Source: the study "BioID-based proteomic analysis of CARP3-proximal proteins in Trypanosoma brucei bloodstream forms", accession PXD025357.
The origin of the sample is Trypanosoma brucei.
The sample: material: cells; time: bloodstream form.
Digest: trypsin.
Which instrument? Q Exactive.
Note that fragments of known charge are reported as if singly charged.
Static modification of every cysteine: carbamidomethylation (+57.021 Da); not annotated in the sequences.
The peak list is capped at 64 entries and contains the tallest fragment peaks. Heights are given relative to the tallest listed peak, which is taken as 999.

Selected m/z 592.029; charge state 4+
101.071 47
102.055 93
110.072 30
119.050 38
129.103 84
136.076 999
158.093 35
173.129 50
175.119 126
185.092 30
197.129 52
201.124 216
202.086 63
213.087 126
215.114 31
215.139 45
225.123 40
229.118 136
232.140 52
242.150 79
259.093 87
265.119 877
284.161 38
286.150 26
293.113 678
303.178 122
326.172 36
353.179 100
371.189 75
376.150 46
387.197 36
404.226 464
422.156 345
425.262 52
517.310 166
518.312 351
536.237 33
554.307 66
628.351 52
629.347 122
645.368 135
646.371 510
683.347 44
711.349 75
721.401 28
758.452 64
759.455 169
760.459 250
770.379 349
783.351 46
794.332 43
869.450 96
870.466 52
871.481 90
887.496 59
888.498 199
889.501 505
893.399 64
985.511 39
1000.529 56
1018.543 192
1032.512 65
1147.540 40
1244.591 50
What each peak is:
136.076: imm(Y)
770.379: y6+
201.124: a2+
229.118: b2+
175.119: y1+
869.450: y7+
102.055: imm(E)
554.307: y4+
1032.512: y8+
425.262: y3+
1244.591: y10+
376.150: int. YDP
683.347: y5+
1147.540: y9+
158.093: y1-NH3+
110.072: imm(H)
Proposed peptides:
* VEVGTKGDGYDPDYVSEEHLR (confident)
PTMs: none
Bond coverage: 10 of 20
Species: Trypanosoma brucei
Precursor neutral mass: 2364.087 Da
Order taken from the database: V1-E2, V3-D11, H19-L20